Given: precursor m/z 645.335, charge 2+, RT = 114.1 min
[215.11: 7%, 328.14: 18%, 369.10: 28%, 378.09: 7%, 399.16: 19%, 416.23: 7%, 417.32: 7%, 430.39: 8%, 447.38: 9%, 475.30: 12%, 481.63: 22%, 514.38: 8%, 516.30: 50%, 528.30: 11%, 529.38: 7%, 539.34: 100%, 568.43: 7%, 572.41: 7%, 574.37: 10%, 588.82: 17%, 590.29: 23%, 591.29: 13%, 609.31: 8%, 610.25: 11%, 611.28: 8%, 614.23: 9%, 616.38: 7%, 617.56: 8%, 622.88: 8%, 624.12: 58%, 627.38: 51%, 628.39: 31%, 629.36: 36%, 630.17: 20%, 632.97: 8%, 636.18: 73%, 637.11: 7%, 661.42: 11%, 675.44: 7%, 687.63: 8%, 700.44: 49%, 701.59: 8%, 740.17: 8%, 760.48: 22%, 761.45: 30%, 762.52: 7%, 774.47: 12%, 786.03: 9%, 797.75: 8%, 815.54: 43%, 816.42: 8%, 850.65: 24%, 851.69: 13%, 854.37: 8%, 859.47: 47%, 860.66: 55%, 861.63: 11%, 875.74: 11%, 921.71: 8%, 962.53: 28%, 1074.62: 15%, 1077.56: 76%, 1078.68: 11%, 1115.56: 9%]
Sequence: LVDFDALFGHR
Est. probability: 99%
Theoretical neutral mass: 1288.6564 Da
Explained intensity: 49%
Bond coverage: 9 of 10
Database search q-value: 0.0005
Specificity: one end was not made by the enzyme
Order taken from the database: G9-H10
Fragment annotation: 328.14: b3; 369.10: y3; 447.38: a4; 475.30: b4; 516.30: y4; 539.34: y9++; 572.41: b5-H2O; 588.82: y10++; 590.29: b5; 629.36: y5; 636.18: prec-H2O++; 661.42: b6; 700.44: y6; 701.59: y6 iso1; 774.47: b7; 815.54: y7; 816.42: y7 iso1; 962.53: y8; 1077.56: y9; 1078.68: y9 iso1; 1115.56: b10

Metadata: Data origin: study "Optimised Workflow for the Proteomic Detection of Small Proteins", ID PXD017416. The sample was taken from Bacillus subtilis subsp. subtilis str. 168. Recorded for this sample: strain: 168 trp+; material: cells; extract: trypsin digest; method: LTQ Orbitrap Elite, CID. Peptides were produced with trypsin as the protease. Fragmentation mode: CID. Fragment tolerance: 0.5 m/z.